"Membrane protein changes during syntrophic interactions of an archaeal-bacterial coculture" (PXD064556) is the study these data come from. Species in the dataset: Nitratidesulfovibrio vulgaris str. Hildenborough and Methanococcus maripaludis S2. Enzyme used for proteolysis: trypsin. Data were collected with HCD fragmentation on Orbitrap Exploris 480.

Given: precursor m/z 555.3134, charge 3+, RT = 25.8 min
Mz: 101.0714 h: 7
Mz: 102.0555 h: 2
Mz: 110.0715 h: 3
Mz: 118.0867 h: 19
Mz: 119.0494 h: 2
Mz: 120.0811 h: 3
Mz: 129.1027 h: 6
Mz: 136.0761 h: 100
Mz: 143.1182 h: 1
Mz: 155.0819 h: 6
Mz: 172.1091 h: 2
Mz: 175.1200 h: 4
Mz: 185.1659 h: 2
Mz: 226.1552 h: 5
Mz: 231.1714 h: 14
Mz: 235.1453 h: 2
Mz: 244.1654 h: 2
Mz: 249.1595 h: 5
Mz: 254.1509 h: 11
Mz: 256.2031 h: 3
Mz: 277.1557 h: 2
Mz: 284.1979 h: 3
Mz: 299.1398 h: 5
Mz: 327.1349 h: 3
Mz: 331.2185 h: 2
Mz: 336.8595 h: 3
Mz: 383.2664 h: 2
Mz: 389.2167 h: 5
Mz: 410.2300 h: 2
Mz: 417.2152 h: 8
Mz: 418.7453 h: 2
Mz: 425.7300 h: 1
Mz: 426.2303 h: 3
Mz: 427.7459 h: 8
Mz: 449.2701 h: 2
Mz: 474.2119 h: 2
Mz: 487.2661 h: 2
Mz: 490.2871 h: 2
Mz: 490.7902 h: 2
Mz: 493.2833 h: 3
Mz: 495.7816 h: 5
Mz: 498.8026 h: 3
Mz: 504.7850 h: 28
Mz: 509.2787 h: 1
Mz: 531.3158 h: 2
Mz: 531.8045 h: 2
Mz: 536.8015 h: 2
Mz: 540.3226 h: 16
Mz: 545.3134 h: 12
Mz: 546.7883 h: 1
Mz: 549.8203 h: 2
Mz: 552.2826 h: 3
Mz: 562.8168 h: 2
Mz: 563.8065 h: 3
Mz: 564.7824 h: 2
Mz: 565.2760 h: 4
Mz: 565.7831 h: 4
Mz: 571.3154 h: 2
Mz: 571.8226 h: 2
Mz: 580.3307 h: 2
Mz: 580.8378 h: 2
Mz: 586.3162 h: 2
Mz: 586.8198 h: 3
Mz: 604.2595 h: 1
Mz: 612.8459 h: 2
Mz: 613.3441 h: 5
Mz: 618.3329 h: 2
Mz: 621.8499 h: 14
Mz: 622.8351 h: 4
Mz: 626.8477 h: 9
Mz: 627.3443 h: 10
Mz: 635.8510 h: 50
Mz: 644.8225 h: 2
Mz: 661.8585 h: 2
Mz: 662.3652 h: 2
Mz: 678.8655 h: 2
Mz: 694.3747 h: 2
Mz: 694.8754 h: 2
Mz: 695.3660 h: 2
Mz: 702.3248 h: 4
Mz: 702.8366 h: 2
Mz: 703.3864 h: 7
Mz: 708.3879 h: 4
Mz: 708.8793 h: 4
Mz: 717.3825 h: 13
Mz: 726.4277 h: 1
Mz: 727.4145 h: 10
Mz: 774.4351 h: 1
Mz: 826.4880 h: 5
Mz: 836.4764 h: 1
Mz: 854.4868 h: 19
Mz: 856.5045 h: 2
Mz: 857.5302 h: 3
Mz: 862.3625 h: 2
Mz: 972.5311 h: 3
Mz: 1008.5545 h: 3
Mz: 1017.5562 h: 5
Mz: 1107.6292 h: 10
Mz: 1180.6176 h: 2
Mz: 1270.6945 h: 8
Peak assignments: {"118.0867": "y1", "231.1714": "y2", "235.1453": "b4++", "726.4277": "b7", "854.4868": "b8", "427.7459": "b8++", "1008.5545": "b10", "504.7850": "b10++", "1107.6292": "b11", "1270.6945": "b12", "635.8510": "b12++", "717.3825": "b13++", "836.4764": "b8-H2O", "418.7453": "b8-H2O++", "495.7816": "b10-H2O++", "545.3134": "b11-H2O++", "626.8477": "b12-H2O++", "826.4880": "a8", "155.0819": "int(PG)", "226.1552": "int(KP)", "249.1595": "int(YI-CO)", "254.1509": "int(PGV)", "277.1557": "int(YI)", "299.1398": "int(YY-CO)", "327.1349": "int(YY)", "417.2152": "int(PGVY)", "101.0714": "Q immonium", "136.0761": "Y immonium", "627.3443": "b12-H2O++ 13C"}
Sequence: RKPSVGTQPGVYYIV
Estimated confidence: high, 99%
Mods: none; Formula: C77H122N20O21; Theoretical neutral mass: 1662.9093 Da; Precursor mass error: +5.4 ppm; Cleavages seen: 8 of 14; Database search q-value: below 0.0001; Species: Nitratidesulfovibrio vulgaris; Residues whose order the peaks leave open: R1-S4, V5-T7, P9-G10